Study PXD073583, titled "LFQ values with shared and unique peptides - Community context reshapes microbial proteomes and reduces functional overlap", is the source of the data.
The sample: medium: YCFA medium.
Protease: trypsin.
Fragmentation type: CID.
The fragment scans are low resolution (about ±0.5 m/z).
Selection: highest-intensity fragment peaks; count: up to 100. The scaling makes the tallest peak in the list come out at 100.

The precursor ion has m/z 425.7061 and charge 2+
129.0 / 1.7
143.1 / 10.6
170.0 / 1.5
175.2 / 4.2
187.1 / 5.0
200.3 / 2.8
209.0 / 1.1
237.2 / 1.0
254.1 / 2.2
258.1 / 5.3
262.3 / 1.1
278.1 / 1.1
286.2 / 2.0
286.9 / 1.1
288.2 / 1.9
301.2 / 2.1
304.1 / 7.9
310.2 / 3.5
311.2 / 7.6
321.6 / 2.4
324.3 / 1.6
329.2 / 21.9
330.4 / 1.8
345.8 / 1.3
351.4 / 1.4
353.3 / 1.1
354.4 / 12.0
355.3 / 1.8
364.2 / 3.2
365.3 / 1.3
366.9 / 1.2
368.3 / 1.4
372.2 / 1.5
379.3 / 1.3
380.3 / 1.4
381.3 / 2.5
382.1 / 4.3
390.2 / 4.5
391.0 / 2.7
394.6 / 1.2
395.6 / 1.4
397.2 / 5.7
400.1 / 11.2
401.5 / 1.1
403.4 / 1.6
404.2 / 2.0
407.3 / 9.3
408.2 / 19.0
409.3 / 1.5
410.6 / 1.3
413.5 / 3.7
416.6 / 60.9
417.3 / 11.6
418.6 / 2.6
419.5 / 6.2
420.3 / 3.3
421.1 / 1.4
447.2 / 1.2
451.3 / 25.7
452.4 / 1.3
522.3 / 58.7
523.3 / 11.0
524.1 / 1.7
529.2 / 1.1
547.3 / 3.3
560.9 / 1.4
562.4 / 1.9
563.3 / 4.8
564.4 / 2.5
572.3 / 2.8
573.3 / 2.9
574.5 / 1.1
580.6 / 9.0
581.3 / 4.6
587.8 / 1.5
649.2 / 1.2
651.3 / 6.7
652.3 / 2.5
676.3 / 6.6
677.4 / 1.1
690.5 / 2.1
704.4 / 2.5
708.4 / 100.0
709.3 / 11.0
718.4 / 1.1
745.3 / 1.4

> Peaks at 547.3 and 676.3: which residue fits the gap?
Gap 129.0: glutamate (E), residue mass 129.0.

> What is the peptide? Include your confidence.
AAGEAFER
Certainty: secure, 99%

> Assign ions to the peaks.
175.2 y1+
304.1 y2+
451.3 y3+
522.3 y4+
651.3 y5+
708.4 y6+
390.2 y7++
143.1 b2+
329.2 b4+
400.1 b5+
547.3 b6+
676.3 b7+
311.2 b4-H2O+
382.1 b5-H2O+
301.2 a4+
416.6 precursor-H2O++
452.4 y3+ isotope
523.3 y4+ isotope
652.3 y5+ isotope
677.4 b7+ isotope
709.3 y6+ isotope

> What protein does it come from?
Alpha-glucosidase (SAMN02745229_02120, A0A1M5ZCK1, Butyrivibrio fibrisolvens), residues 391 to 398 (not unique: other genes encoding it, 15).